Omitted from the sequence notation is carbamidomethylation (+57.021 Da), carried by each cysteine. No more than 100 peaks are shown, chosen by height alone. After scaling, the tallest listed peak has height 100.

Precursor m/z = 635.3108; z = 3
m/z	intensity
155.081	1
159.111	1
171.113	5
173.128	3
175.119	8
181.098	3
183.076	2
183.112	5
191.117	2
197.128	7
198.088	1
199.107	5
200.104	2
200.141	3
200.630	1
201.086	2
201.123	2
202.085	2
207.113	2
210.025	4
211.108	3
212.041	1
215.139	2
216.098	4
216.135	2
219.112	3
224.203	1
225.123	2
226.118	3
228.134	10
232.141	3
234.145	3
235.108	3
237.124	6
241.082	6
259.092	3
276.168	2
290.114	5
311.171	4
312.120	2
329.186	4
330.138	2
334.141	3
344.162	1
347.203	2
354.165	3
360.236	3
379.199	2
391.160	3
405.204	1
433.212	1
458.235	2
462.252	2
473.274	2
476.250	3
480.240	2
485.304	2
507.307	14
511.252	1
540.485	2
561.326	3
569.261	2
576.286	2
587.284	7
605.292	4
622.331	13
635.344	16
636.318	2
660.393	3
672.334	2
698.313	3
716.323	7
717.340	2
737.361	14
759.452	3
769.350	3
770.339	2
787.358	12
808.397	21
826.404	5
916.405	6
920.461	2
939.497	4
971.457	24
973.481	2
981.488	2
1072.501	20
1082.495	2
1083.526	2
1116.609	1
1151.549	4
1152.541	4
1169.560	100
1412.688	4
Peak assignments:
175.119 y1+
232.141 y2+
360.236 y3+
507.307 y4+
622.331 y5+
737.361 y6+
808.397 y7+
971.457 y8+
1072.501 y9+
1169.560 y10+
1412.688 y13+
228.134 b2+
329.186 b3+
1151.549 y10-H2O+
1152.541 y10-NH3+
576.286 y10-H2O++
211.108 b2-NH3+
311.171 b3-H2O+
200.141 a2+
171.113 internal PT-CO
181.098 internal PT-H2O
197.128 internal VP
198.088 internal NT-H2O
199.107 internal PT
207.113 internal YA-CO
216.098 internal NT
235.108 internal YA
Possible peptides:
* INTYSGVPTYADDFKGR, probability 99%
PTMs: none
Calculated mass: 1902.9112 Da
Mass error: -0.3 ppm
Cleavages seen: 13 of 16
Source protein: Immunoglobulin heavy variable V9-3 (Ighv9-3, A0A0B4J1J5)
Measured neutral mass: 1902.911 Da
Specificity: one end was not made by the enzyme
Order not shown by the fragments: I1-N2, S5-V7

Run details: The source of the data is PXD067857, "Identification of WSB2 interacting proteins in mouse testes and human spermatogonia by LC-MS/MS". Organisms in this study: Homo sapiens and Mus musculus. Sample conditions: material: testis lysate; treatment: control IgG pull-down. Proteins were cut into peptides with trypsin. The instrument in this experiment was Orbitrap Fusion Lumos. The software merged each recognised isotope cluster into one peak at charge 1.